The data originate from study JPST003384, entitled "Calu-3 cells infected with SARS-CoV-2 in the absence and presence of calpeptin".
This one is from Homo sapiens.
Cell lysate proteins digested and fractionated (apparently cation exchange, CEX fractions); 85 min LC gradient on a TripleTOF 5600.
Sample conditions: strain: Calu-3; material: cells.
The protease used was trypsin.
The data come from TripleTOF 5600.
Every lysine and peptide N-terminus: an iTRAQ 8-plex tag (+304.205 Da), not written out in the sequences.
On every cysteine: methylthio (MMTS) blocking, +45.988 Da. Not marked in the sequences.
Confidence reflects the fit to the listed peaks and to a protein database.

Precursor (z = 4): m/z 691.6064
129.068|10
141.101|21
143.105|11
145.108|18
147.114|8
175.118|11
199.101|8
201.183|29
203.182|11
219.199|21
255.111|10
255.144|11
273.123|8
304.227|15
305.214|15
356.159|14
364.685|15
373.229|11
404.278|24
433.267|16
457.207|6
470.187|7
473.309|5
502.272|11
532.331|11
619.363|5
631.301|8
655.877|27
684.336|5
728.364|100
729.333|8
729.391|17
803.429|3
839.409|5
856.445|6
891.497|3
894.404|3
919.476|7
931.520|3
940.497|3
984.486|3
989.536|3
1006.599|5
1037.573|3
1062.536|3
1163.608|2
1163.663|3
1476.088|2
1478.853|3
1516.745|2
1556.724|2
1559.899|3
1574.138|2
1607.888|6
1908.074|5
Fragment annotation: y1 at 175.118, y2-NH3 at 255.144, whole tag at 305.214, y6++ at 364.685, b1 at 404.278, PAEGD internal at 470.187, b2-H2O at 473.309, y4 at 502.272, b3 at 619.363, y5 at 631.301, b7++ at 655.877, y6 at 728.364, y9 at 984.486, b9 at 1478.853, b10 at 1607.888
Suggested sequence: VSQGSKDPAEGDGAQPEETPR
Certainty: very strong, 99%
Modified residues: only the fixed ones; Monoisotopic mass: 2762.3932 Da; Explained intensity: 44%; Cleavages seen: 10 of 20; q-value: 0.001; Protein: Neutral alpha-glucosidase AB (GANAB, Q14697); Organism: Homo sapiens